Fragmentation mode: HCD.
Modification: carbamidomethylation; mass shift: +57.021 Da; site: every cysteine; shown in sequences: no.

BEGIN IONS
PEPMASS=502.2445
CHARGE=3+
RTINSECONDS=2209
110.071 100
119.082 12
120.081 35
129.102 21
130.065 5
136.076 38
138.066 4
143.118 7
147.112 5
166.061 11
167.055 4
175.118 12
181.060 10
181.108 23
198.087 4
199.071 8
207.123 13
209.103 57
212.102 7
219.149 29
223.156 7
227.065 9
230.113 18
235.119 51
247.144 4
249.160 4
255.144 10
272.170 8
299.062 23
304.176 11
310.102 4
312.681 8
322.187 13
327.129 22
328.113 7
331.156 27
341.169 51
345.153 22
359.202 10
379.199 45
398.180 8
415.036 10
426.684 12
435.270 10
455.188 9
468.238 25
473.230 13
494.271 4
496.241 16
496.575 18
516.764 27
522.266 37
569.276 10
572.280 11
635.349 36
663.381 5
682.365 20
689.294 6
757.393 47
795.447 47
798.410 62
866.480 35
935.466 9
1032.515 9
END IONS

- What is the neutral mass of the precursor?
  Evaluating 3 × (m/z − 1.00728) gives 1503.712 Da.

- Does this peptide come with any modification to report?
  Negative.

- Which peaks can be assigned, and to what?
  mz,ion
175.118,y1
272.170,y2
359.202,y3
522.266,y4
635.349,y5
798.410,y6
935.466,y7
468.238,y7^2
1032.515,y8
516.764,y8^2
255.144,y2-NH3
572.280,y9-NH3^2
227.065,b2-NH3
327.129,b3-H2O
328.113,b3-NH3
455.188,b4-H2O
689.294,b6-H2O
345.153,b6-H2O^2
426.684,b7-H2O^2
496.241,parent-H2O^3
207.123,int PH-CO
212.102,int TQ-H2O
230.113,int TQ
235.119,int PH
398.180,int PHY
110.071,imm H
136.076,imm Y
496.575,parent-H2O^3 13C

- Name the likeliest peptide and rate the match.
  QDTQPHYIYSPR (0.99)